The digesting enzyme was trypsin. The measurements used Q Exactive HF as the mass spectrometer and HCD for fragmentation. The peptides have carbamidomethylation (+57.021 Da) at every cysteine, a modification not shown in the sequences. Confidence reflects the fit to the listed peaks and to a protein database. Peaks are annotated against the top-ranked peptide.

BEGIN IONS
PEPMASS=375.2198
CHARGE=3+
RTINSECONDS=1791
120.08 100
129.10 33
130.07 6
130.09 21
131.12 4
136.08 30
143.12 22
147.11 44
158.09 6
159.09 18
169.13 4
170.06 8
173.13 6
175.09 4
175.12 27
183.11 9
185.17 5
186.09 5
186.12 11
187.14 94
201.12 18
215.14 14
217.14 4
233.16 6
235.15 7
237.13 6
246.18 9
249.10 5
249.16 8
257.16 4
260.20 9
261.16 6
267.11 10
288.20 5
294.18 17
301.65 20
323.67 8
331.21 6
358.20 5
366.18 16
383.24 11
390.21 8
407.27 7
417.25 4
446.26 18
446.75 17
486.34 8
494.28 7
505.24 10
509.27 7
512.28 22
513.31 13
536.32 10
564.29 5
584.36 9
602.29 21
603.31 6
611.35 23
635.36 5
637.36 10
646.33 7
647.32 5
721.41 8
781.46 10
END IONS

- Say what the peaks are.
  129.10 is y1-18, 130.09 is y1-17, 147.11 is y1, 187.14 is a2, 215.14 is b2, 246.18 is y2, 261.16 is y7(3+), 366.18 is internal-VEH, 383.24 is y3, 446.26 is y8-18(2+), 446.75 is y8-17(2+), 494.28 is y4-18, 512.28 is y4, 611.35 is y5, 781.46 is y7

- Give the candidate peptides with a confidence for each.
  TLQGLVEHVK (0.99)